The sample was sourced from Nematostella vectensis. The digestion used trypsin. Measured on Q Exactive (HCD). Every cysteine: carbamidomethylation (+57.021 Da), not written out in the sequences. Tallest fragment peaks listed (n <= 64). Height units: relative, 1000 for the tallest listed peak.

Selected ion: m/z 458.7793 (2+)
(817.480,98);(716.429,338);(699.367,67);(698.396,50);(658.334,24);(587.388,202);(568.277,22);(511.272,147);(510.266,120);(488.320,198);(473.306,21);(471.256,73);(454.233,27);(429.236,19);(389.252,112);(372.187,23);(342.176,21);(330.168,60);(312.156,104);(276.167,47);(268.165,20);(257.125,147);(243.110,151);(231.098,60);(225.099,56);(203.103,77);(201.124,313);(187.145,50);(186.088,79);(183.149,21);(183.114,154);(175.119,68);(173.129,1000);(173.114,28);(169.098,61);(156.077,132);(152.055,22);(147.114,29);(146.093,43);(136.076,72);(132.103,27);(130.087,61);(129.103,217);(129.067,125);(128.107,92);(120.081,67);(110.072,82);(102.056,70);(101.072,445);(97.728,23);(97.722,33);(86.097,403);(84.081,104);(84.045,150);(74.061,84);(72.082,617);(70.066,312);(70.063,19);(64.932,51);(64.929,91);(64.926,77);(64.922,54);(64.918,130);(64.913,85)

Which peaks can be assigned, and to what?
72.082 immonium V, 74.061 immonium T, 84.045 immonium E-H2O, 86.097 immonium L/I, 102.056 immonium E, 173.129 a2, 175.119 y1, 183.114 b2-H2O, 201.124 b2, 203.103 int. TE-CO, 231.098 int. TE, 276.167 y2, 312.156 b3-H2O, 330.168 b3, 389.252 y3, 429.236 b4, 488.320 y4, 587.388 y5, 716.429 y6, 817.480 y7

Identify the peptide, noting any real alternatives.
VTEVVITR
Probability: 0.99
Also possible: -